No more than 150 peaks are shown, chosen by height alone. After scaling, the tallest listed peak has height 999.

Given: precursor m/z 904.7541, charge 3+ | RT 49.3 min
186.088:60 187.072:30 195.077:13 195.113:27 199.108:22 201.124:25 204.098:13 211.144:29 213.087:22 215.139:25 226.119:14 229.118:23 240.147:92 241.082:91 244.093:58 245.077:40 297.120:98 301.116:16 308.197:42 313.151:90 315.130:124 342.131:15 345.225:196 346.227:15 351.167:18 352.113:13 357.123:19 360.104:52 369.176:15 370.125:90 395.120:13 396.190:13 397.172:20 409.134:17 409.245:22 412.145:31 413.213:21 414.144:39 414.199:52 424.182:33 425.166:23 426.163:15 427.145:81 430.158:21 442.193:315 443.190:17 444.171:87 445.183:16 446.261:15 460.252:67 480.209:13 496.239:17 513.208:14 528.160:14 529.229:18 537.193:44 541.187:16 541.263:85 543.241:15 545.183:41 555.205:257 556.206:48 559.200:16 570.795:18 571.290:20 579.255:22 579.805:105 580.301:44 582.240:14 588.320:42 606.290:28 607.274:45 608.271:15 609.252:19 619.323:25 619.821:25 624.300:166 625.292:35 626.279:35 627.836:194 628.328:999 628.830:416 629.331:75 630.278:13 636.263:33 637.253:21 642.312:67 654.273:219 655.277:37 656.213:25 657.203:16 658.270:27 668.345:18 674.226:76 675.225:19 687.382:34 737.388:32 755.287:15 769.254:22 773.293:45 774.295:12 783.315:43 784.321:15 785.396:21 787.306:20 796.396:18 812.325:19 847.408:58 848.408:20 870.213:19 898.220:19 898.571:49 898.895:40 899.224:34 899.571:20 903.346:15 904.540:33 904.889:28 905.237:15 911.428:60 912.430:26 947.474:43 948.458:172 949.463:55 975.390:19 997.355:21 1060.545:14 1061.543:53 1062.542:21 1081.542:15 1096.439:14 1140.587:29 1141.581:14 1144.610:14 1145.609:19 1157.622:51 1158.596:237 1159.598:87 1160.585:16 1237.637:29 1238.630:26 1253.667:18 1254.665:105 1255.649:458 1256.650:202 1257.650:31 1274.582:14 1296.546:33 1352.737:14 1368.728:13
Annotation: 345.225 [y3+]; 460.252 [y4+]; 687.382 [y6+]; 847.408 [y7+]; 948.458 [y8+]; 1061.543 [y9+]; 1158.596 [y10+]; 579.805 [y10++]; 1255.649 [y11+]; 628.328 [y11++]; 1368.728 [y12+]; 444.171 [b4+]; 571.290 [y5-NH3+]; 1140.587 [y10-H2O+]; 570.795 [y10-H2O++]; 1237.637 [y11-H2O+]; 619.323 [y11-H2O++]; 241.082 [b2-NH3+]; 370.125 [b3-NH3+]; 426.163 [b4-H2O+]; 427.145 [b4-NH3+]; 555.205 [b5-NH3+]; 654.273 [b6-NH3+]; 783.315 [b7-NH3+]; 186.088 [internal-GQ]; 187.072 [internal-EG]; 195.113 [internal-PP]; 201.124 [internal-VE-CO]; 211.144 [internal-IP]; 215.139 [internal-IT]; 229.118 [internal-VE]; 244.093 [internal-QD]; 245.077 [internal-DE]; 297.120 [internal-EGQ-H2O]; 301.116 [internal-GQD]; 308.197 [internal-IPP]; 315.130 [internal-EGQ]; 360.104 [internal-DED]; 409.245 [internal-PPIT]; 414.199 [internal-EGQV]; 430.158 [internal-EGQD]; 668.345 [internal-PPITC[Carbamidomethyl]V]; 346.227 [y3+ M+1]; 556.206 [b5-NH3+ M+1]; 580.301 [y10++ M+1]; 619.821 [y11-H2O++ M+1]; 628.830 [y11++ M+1]; 629.331 [y11++ M+2]; 655.277 [b6-NH3+ M+1]; 784.321 [b7-NH3+ M+1]; 848.408 [y7+ M+1]; 949.463 [y8+ M+1]; 1062.542 [y9+ M+1]; 1141.581 [y10-H2O+ M+1]; 1159.598 [y10+ M+1]; 1238.630 [y11-H2O+ M+1]; 1256.650 [y11+ M+1]; 1257.650 [y11+ M+2]
Call: QEEGQVEGQDEDIPPITC[Carbamidomethyl]VQN[Deamidated]GLR (high)
Mods: carbamidomethylation on C18 and deamidation on N21
Formula: C111H178N32O45S
Theoretical neutral mass: 2711.2345 Da
Share of listed intensity explained: 63%
Backbone bonds with an ion: 10 of 23
Source protein: Collagen alpha-1(I) chain (COL1A1, P02452)
Protein positions: 23-46
Precursor neutral mass: 2711.240 Da
Order taken from the database: Q1-G4, Q5-D12, V19-Q20, G22-R24

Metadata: Sample: Homo sapiens. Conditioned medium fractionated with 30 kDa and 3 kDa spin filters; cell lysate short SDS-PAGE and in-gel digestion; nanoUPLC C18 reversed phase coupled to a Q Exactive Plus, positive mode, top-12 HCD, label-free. Recorded for this sample: strain: primary adipose-derived stem cells; medium: StemPro E8 serum- and albumin-free medium; time: 24 h preconditioning; method: nanoUPLC C18 reversed phase, Q Exactive Plus, positive mode, label-free. Frag. method: HCD.